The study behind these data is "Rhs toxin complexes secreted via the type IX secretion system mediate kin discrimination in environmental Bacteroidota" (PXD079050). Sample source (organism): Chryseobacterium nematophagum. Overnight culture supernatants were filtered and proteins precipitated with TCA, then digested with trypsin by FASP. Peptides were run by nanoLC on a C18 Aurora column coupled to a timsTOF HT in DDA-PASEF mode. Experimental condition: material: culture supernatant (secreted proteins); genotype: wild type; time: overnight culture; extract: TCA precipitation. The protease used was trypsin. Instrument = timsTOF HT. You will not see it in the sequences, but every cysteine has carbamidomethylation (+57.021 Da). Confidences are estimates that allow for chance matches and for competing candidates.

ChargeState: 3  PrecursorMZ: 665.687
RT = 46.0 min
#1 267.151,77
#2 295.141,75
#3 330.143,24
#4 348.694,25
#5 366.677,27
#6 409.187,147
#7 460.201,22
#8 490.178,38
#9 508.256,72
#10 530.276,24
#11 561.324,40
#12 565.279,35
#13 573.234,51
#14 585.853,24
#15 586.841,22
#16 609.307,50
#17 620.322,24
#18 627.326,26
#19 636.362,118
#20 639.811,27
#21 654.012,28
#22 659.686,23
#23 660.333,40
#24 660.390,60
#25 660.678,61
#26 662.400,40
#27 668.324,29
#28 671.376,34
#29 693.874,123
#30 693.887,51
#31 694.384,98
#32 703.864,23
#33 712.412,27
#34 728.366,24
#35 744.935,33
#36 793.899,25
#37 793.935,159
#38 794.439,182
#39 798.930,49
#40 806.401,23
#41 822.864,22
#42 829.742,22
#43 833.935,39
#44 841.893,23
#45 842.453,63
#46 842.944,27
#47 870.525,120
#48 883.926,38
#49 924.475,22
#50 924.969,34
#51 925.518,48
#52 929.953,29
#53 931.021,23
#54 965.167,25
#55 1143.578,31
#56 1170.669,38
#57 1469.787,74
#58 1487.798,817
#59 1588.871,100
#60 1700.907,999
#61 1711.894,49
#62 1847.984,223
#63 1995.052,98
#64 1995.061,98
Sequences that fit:
- FFNVTN(+0.98)TGDKPLVLSN(+0.98)VK (confidence 99%)
Modifications: deamidation on N6 and deamidation on N16
Explained intensity: 69%
Precursor neutral mass: 1994.039 Da
Order not fixed by the main ion series: G8-K10, P11-L12, L14-V17
Annotated peaks:
#1 267.151,77 = a2
#2 295.141,75 = b2
#3 330.143,24 = unknown
#4 348.694,25 = unknown
#5 366.677,27 = unknown
#6 409.187,147 = b3
#7 460.201,22 = unknown
#8 490.178,38 = unknown
#9 508.256,72 = b4
#10 530.276,24 = unknown
#11 561.324,40 = y5
#12 565.279,35 = unknown
#13 573.234,51 = unknown
#14 585.853,24 = unknown
#15 586.841,22 = unknown
#16 609.307,50 = b5
#17 620.322,24 = unknown
#18 627.326,26 = unknown
#19 636.362,118 = y12++
#20 639.811,27 = unknown
#21 654.012,28 = unknown
#22 659.686,23 = precursor-H2O+++
#23 660.333,40 = unknown
#24 660.390,60 = y6
#25 660.678,61 = unknown
#26 662.400,40 = unknown
#27 668.324,29 = b12++
#28 671.376,34 = unknown
#29 693.874,123 = y13++
#30 693.887,51 = unknown
#31 694.384,98 = unknown
#32 703.864,23 = unknown
#33 712.412,27 = unknown
#34 728.366,24 = unknown
#35 744.935,33 = unknown
#36 793.899,25 = unknown
#37 793.935,159 = y15++
#38 794.439,182 = y15++ 13C
#39 798.930,49 = unknown
#40 806.401,23 = unknown
#41 822.864,22 = unknown
#42 829.742,22 = unknown
#43 833.935,39 = unknown
#44 841.893,23 = unknown
#45 842.453,63 = y16-NH3++
#46 842.944,27 = unknown
#47 870.525,120 = y8
#48 883.926,38 = unknown
#49 924.475,22 = y17++
#50 924.969,34 = b17++
#51 925.518,48 = unknown
#52 929.953,29 = unknown
#53 931.021,23 = unknown
#54 965.167,25 = unknown
#55 1143.578,31 = unknown
#56 1170.669,38 = y11
#57 1469.787,74 = y14-H2O
#58 1487.798,817 = y14
#59 1588.871,100 = unknown
#60 1700.907,999 = y16
#61 1711.894,49 = unknown
#62 1847.984,223 = y17
#63 1995.052,98 = unknown
#64 1995.061,98 = unknown